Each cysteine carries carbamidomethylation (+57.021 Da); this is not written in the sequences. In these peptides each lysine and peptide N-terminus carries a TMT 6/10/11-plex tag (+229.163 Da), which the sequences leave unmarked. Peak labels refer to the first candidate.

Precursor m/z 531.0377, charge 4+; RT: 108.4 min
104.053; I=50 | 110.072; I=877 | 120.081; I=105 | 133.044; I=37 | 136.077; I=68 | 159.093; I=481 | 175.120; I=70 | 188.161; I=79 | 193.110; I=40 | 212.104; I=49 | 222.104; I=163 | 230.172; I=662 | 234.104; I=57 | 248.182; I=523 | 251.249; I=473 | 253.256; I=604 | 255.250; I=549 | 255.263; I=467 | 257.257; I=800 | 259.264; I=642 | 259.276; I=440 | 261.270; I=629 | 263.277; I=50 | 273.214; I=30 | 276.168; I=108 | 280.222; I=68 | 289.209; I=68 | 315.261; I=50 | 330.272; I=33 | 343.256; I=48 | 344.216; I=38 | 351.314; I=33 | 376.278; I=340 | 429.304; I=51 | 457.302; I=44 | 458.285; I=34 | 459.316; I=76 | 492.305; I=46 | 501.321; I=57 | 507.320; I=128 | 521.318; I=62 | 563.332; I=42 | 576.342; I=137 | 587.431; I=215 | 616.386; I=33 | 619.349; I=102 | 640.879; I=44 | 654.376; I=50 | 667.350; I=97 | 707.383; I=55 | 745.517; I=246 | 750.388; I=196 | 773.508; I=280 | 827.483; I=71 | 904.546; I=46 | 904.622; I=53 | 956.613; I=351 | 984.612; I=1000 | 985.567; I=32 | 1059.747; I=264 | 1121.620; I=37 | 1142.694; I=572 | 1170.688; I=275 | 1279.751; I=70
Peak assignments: 376.278 y1 +K, 507.320 y2 +M, 667.350 y3 +C, 587.431 b1 +K, 773.508 b2 +W, 984.612 b4 +PN, 1170.688 b5 +W, 654.376 b6^2 +H, 750.388 y4-CH4SO, 745.517 a2, 956.613 a4, 1142.694 a5, 104.053 imm M, 110.072 imm H, 133.044 imm C(cam), 159.093 imm W, 230.172 intact tag
Candidate peptides:
1. KWPNWHM[Oxidation]CMK: 99%
Formula: C88[13C]12H152N21[15N]3O20S3
Calculated mass: 2120.1090 Da
Share of listed intensity explained: 43%
Bond coverage: 8 of 9
Source protein: Uncharacterized protein (MGAL_10B015329, A0A8B6FEK6)
Protein positions: 136-145
Protein's organism: Mytilus galloprovincialis
Measured neutral mass: 2120.122 Da
Order not fixed by the main ion series: P3-N4

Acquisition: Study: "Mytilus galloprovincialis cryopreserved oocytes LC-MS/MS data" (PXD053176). Species sampled: Mytilus galloprovincialis. Sample conditions: material: oocytes; multiplexed conditions: seawater control, DMSO 1.5 M, ethylene glycol 1.5 M, each cryoprotectant with flash freezing or monitored slow freezing; fraction: 8. Proteins were digested with trypsin. Data acquired on LTQ Orbitrap Elite.